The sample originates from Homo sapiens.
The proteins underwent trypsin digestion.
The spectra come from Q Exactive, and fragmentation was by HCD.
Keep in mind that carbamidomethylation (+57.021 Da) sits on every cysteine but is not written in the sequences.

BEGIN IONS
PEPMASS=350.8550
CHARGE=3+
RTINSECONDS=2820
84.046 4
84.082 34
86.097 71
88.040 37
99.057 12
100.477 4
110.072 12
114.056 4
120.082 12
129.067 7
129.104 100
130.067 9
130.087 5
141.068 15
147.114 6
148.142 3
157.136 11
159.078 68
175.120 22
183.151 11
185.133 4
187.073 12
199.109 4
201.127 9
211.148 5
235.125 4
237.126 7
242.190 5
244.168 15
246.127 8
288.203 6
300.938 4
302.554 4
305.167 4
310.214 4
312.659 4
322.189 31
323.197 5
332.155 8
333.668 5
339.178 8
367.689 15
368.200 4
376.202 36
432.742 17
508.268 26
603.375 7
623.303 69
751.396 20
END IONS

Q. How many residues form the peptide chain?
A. Number of residues: 8.

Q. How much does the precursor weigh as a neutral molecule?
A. Neutral mass: 1049.543 Da; formula: (m/z − 1.00728) × 3.

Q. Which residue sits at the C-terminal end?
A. R, arginine.

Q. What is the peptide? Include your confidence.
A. DALKDWFR (almost certain)

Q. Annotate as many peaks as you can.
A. [(175.12, "y1"), (322.19, "y2"), (508.27, "y3"), (623.30, "y4"), (751.40, "y5"), (376.20, "y5^2"), (432.74, "y6^2"), (187.07, "b2"), (305.17, "y2-NH3"), (246.13, "y3-NH3^2"), (367.69, "y5-NH3^2"), (88.04, "a1"), (159.08, "a2"), (242.19, "internal-LK"), (84.08, "immonium K-NH3"), (86.10, "immonium L/I"), (120.08, "immonium F")]

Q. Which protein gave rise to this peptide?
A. Eukaryotic translation initiation factor 5B (EIF5B, O60841), residues 1192 to 1199.

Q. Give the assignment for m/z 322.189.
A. The signal at m/z 322.189 corresponds to y2, namely the last 2 residues (FR), charge 1+.